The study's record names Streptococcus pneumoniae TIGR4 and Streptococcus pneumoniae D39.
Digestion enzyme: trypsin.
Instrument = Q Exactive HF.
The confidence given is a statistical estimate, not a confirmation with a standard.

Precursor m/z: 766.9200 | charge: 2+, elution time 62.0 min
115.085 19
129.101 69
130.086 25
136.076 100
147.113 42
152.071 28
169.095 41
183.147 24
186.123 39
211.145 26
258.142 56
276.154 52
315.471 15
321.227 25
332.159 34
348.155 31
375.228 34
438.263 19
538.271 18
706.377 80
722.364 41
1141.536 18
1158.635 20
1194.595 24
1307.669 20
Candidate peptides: {"KPLFENLSGATVEK": "90%"}
Mass error: +0.5 ppm | Share of listed intensity explained: 41% | Bonds covered: 5 of 13 | Organism: Streptococcus pneumoniae | Residues whose order the peaks leave open: K1-P2, F4-T11
Assigned peaks:
147.113 → y1 +K
276.154 → y2 +E
375.228 → y3 +V
1194.595 → y11
1307.669 → y12 +L
1158.635 → b11
129.101 → y1-H2O
130.086 → y1-NH3
258.142 → y2-H2O
321.227 → b3-H2O